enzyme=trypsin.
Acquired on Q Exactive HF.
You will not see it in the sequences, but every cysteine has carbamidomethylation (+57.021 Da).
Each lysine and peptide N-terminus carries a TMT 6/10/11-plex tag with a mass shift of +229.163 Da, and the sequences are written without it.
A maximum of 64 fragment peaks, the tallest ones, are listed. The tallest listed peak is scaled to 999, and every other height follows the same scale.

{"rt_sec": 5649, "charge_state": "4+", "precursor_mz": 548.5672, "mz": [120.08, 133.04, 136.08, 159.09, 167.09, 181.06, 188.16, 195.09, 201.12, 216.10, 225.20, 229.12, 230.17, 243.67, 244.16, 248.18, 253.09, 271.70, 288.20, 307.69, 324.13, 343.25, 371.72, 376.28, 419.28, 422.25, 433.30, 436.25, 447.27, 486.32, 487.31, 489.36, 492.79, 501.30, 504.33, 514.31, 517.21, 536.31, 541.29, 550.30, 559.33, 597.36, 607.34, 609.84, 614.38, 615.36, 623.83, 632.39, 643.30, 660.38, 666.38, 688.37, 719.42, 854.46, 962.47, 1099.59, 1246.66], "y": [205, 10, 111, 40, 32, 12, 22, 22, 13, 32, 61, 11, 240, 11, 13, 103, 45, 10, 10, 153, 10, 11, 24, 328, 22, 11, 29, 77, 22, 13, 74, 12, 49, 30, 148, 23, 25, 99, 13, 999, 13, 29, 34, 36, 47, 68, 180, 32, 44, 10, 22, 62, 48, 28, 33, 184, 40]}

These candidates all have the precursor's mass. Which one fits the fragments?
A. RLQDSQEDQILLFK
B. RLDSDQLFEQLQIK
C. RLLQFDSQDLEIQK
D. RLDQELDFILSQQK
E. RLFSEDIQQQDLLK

Option D: RLDQELDFILSQQK. Matched b and y ions: 2 for A, 4 for B, 2 for C, 13 for D and 4 for E.

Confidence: very strong
Peaks accounted for: 376.28 -> y1 | 504.33 -> y2 | 632.39 -> y3 | 719.42 -> y4 | 614.38 -> b3 | 307.69 -> b3++ | 371.72 -> b4++ | 436.25 -> b5++ | 492.79 -> b6++ | 1099.59 -> b7 | 550.30 -> b7++ | 1246.66 -> b8 | 623.83 -> b8++ | 486.32 -> y2-H2O | 487.31 -> y2-NH3 | 244.16 -> y2-NH3++ | 615.36 -> y3-NH3 | 597.36 -> b3-NH3 | 854.46 -> b5-NH3 | 541.29 -> b7-H2O++ | 201.12 -> internal-LS | 216.10 -> internal-SQ | 229.12 -> internal-LD | 120.08 -> Imm-F | 230.17 -> tag ion